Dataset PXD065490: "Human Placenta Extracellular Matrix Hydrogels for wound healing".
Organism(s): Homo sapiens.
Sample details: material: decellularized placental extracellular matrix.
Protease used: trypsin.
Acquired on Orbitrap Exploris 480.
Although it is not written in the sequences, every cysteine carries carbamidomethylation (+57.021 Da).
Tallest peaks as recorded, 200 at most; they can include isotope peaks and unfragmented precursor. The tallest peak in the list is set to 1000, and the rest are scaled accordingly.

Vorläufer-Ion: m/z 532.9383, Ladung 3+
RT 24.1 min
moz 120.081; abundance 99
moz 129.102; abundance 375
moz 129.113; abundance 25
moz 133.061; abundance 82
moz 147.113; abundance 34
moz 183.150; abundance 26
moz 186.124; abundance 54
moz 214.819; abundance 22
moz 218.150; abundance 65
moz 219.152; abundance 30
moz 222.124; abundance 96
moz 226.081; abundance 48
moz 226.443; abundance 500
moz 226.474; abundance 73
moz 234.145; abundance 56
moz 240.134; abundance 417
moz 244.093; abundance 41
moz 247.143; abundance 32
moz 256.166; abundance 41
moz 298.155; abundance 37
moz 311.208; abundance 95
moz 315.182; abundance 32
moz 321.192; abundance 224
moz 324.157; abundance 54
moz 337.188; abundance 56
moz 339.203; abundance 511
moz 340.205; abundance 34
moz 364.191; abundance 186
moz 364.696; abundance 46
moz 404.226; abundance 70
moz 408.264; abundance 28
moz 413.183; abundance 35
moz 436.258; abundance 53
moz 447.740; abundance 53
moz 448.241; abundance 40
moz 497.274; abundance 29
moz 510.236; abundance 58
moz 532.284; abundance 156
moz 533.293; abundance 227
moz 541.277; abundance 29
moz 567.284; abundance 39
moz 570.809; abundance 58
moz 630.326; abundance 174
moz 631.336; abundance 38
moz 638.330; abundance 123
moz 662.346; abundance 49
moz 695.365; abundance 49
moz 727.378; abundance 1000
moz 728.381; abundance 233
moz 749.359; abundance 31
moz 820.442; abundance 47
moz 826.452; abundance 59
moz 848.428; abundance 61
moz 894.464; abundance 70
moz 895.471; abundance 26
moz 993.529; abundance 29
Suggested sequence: DQNVFVAQKGFESK (strong)
Modifications: none | Elemental formula: C71H109N19O23 | Monoisotopic mass: 1595.7944 Da | Error: -0.8 ppm | Intensity explained: 17% | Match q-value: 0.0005 | Protein match: Collagen alpha-3(VI) chain (COL6A3, P12111) | Residues: 1848-1861 | Protein's organism: Homo sapiens
Peak assignments: 120.081: imm F; 129.102: y1-H2O; 147.113: y1; 226.081: b2-H2O; 234.145: y2; 244.093: b2; 447.740: y8^2+; 448.241: y8^2+ isotope; 497.274: y9^2+; 567.284: y5; 570.809: y10^2+; 695.365: y6; 894.464: y8; 895.471: y8 isotope; 993.529: y9